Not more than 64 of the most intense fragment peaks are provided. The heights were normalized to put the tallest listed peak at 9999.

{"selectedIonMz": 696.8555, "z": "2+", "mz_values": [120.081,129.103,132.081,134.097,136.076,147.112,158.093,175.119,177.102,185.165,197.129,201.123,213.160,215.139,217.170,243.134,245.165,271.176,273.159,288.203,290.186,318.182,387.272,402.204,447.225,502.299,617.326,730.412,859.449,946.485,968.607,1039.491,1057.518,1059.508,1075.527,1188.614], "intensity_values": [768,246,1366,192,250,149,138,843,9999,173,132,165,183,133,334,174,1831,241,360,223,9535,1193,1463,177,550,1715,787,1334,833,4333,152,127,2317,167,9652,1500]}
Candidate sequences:
- [Carbamidomethyl]-FIESEIDDVIR (confidence 85%)
- none of these (confidence 15%)
PTMs: carbamidomethylation on the N-terminus; Formula: C61H97N15O22; Matched intensity: 89%; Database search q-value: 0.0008; Taxon: Verticillium dahliae; Stretches of unproven order: none
Peak annotations: 120.081 [F immonium] | 158.093 [y1-NH3] | 175.119 [y1] | 177.102 [a1] | 185.165 [VI-CO internal] | 213.160 [VI internal] | 215.139 [IE-CO internal] | 243.134 [IE internal] | 271.176 [y2-NH3] | 288.203 [y2] | 290.186 [a2] | 318.182 [b2] | 387.272 [y3] | 447.225 [b3] | 502.299 [y4] | 617.326 [y5] | 730.412 [y6] | 859.449 [y7] | 946.485 [y8] | 1057.518 [y9-H2O] | 1075.527 [y9] | 1188.614 [y10]

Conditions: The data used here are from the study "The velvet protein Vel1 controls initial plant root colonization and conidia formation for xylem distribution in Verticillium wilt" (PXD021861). Derived from Verticillium dahliae JR2. Conditions of this sample: strain: JR2; material: mycelium; medium: potato dextrose medium; time: 72 h growth; extract: GFP-Trap affinity pull-down. The enzyme used for digestion was trypsin. Instrument for these spectra: Q Exactive HF. Processing: isotope clusters collapsed and converted to charge 1; other peaks left as measured.